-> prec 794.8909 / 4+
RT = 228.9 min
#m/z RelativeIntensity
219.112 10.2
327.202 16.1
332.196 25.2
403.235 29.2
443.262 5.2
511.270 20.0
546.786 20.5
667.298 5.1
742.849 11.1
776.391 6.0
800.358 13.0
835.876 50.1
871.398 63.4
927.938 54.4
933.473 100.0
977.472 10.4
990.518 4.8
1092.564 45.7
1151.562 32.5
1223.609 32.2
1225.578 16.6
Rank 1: LASHGLDLVDAMVIAADSTASDEKVAEYER, probability 90%
Modified residues: none
Precursor mass error: +0.1 ppm
Share of listed intensity explained: 60%
Cleavages seen: 10 of 29
Protein: Dihydroxy-acid dehydratase (ilvD, Q88CQ2)
Precursor neutral mass: 3175.534 Da
Order not fixed by the main ion series: L1-D10, S18-A20, S21-V25, A26-R30
Peak annotations: 667.298 -> y(5); 1225.578 -> y(10); 742.849 -> y(13)²⁺ +STA; 800.358 -> y(14)²⁺ +D; 835.876 -> y(15)²⁺ +A; 871.398 -> y(16)²⁺ +A; 927.938 -> y(17)²⁺ +I; 977.472 -> y(18)²⁺ +V; 511.270 -> b(10)²⁺; 1092.564 -> b(11) +A; 546.786 -> b(11)²⁺; 1223.609 -> b(12) +M

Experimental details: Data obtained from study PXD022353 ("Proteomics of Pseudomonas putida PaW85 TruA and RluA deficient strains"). Species of origin: Pseudomonas putida KT2440. Conditions of this sample: strain: PaW85 (KT2440 isogenic); material: whole cells; genotype: wild type; medium: M9 glucose + casamino acids; time: mid-log phase. The protease used was trypsin. Source instrument: LTQ Orbitrap XL.